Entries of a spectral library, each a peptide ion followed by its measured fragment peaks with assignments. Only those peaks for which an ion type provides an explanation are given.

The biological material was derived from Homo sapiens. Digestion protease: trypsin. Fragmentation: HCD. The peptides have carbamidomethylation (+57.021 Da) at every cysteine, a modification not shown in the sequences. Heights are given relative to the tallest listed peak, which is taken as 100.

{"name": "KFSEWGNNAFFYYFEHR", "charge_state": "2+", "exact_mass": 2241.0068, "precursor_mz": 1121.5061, "mz_values": [110.071, 120.081, 158.092, 159.091, 175.119, 258.159, 259.142, 276.170, 294.167, 295.150, 312.177, 346.138, 364.148, 403.161, 441.219, 460.181, 464.248, 474.230, 492.244, 588.288, 650.328, 660.310, 678.319, 735.341, 751.350, 849.384, 867.383, 914.412, 963.421, 1017.436, 1034.462, 1061.479, 1112.507, 1112.996, 1164.517, 1181.533, 1191.522, 1208.549, 1279.587, 1393.627, 1491.666, 1507.676, 1547.654, 1564.692, 1750.758, 1966.848], "intensity_values": [16, 17, 7, 18, 58, 12, 9, 13, 11, 8, 100, 13, 7, 10, 25, 7, 7, 10, 11, 54, 15, 9, 10, 11, 69, 6, 6, 80, 11, 6, 11, 87, 14, 30, 7, 10, 6, 69, 34, 31, 7, 23, 8, 75, 27, 6], "annotation": ["imm(H)", "imm(F)", "y1-NH3+", "imm(W)", "y1+", "b2-H2O+", "b2-NH3+", "b2+", "y2-H2O+", "y2-NH3+", "y2+", "internal FSE-H2O", "internal FSE", "internal SEW", "y3+", "internal SEWG", "a4+", "b4-H2O+", "b4+", "y4+", "a5+", "b5-H2O+", "b5+", "b6+", "y5+", "b7+", "y13-NH3++", "y6+", "b8+", "b9-NH3+", "b9+", "y7+", "precursor-H2O++", "precursor-NH3++", "b10-NH3+", "b10+", "y8-NH3+", "y8+", "y9+", "y10+", "b12+", "y11+", "y12-NH3+", "y12+", "y13+", "y15+"]}
Assignment confidence: near certain, 99%